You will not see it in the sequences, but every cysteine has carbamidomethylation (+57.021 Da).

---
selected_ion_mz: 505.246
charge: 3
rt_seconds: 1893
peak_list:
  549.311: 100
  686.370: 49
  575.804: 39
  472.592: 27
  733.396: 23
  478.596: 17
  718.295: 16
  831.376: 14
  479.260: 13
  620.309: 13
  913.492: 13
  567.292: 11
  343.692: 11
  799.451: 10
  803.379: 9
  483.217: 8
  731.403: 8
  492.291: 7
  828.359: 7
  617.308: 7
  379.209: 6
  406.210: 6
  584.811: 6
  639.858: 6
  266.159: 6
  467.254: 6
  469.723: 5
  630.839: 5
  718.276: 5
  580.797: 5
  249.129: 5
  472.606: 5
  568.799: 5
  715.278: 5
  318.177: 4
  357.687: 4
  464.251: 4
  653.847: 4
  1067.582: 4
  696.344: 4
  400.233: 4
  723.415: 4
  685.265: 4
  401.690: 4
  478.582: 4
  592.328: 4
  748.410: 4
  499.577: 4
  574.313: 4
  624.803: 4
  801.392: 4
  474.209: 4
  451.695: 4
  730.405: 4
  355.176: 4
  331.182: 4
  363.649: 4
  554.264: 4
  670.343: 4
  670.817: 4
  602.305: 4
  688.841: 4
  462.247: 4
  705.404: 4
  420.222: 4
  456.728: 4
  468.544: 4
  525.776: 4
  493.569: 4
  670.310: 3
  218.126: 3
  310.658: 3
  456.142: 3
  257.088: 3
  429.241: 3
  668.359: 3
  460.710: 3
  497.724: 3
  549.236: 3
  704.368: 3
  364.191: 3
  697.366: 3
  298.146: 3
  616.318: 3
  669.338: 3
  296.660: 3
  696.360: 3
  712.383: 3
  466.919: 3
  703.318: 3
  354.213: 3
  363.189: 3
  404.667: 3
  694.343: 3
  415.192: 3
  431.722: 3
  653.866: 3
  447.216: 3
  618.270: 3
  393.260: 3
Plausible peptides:
1. HKT[+79.9663]GPNLHGLFGR 0.99
Matched intensity: 51%; Backbone bonds with an ion: 10 of 12; Measured neutral mass: 1512.716 Da
Matched peaks:
249.129  b2-NH3
266.159  b2
318.177  GLF internal
343.692  y6++
379.209  y3
400.233  y7++
406.210  b4-H3PO4
462.247  PNLH internal
472.592  parent-H3PO4+++
474.209  b8-H2O++
483.217  b8++
492.291  y4
499.577  parent-NH3+++
525.776  y10-NH3++
549.311  y5
575.804  y11-H3PO4++
617.308  b6-H3PO4
624.803  y11++
639.858  y12-H3PO4++
669.338  y6-NH3
670.310  b12++
670.817  b12++ M+1
686.370  y6
688.841  y12++
715.278  b6
730.405  b7-H3PO4
799.451  y7
828.359  b7
913.492  y8
1067.582  y10

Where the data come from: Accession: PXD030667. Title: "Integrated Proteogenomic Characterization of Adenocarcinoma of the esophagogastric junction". Origin (species): Homo sapiens. Protein cleavage by trypsin. Data acquired on autoflex.